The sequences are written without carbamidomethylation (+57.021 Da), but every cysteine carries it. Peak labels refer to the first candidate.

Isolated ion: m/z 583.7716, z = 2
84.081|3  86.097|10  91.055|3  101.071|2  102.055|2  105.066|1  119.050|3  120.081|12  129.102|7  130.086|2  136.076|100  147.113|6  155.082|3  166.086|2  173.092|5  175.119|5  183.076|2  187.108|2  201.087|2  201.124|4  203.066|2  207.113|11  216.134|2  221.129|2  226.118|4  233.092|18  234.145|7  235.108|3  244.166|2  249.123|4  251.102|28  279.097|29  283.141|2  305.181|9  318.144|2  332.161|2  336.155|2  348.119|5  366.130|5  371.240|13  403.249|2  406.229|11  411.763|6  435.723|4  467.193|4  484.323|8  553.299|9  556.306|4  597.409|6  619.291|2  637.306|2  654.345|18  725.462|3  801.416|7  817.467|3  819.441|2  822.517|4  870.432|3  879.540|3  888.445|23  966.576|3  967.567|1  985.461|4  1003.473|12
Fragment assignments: y(1)+ +K at 147.113; y(2)+ +S at 234.145; y(3)+ +A at 305.181; y(4)+ +T at 406.229; y(5)+ +F at 553.299; y(6)+ +T at 654.345; y(7)+ +F at 801.416; y(8)+ +S at 888.445; y(9)+ +D at 1003.473; b(2)+ +YD at 279.097; b(3)+ +S at 366.130; y(1)-H2O+ at 129.102; y(1)-NH3+ at 130.086; y(2)-H2O+ at 216.134; y(8)-H2O+ at 870.432; y(8)-H2O++ at 435.723; y(9)-H2O+ at 985.461; b(3)-H2O+ at 348.119; a(2)+ at 251.102; TA-H2O internal at 155.082; TA internal at 173.092; DS internal at 203.066; SF-CO internal at 207.113; FT-CO internal at 221.129; SF internal at 235.108; FT internal at 249.123; SFT-H2O internal at 318.144; SFT internal at 336.155; imm(K-NH3) at 84.081; imm(F) at 120.081; imm(Y) at 136.076
Leading candidate: YDSFTFTASK - high
Mods: none | Formula: C54H75N11O18 | Monoisotopic mass: 1165.5292 Da | Precursor error: -0.4 ppm | Intensity explained: 73% | Species: Homo sapiens | Observed mass: 1165.529 Da | Residues whose order the peaks leave open: none
Probable co-eluting peptide: EASGPQLLPVR, charge 2, m/z 583.83; its peaks: y(1)+ at 175.119; b(2)+ at 201.087; y(3)+ at 371.240; y(4)+ at 484.323; y(5)+ at 597.409; y(6)+ at 725.462; y(7)+ at 822.517; y(8)+ at 879.540; y(9)+ at 966.576

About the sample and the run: Organism: Homo sapiens. Recorded for this sample: run type: fraction series; strain: Hep3B; material: cells; health: hepatocellular carcinoma; method: Q Exactive, data-dependent LC-MS/MS; fraction: fraction 4. Peptide fragmentation: HCD.